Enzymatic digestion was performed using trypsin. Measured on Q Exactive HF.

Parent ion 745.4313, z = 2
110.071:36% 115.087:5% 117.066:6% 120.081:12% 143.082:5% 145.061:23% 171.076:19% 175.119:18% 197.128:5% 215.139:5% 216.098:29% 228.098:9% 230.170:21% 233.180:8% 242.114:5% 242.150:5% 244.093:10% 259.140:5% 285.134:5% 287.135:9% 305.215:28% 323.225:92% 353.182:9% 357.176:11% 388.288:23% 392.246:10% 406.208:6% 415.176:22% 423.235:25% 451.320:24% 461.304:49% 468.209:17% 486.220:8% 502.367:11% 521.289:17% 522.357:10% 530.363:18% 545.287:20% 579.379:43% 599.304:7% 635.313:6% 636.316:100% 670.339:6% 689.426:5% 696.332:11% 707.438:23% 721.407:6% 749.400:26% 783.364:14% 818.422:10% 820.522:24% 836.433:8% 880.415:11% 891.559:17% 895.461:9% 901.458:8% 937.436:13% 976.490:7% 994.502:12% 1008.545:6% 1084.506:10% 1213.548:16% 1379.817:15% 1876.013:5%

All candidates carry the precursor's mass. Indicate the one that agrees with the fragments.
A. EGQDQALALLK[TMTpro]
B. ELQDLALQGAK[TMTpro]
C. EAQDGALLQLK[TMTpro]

Option: B; peptide: ELQDLALQGAK[TMTpro].

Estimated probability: 0.99
Ions assigned: 215.14 a2 | 305.22 cleaved tag | 353.18 b3-H2O | 451.32 y1 | 468.21 b4-H2O | 486.22 b4 | 522.36 y2 | 579.38 y3 | 599.30 b5 | 670.34 b6 | 689.43 y4-H2O | 707.44 y4 | 820.52 y5 | 891.56 y6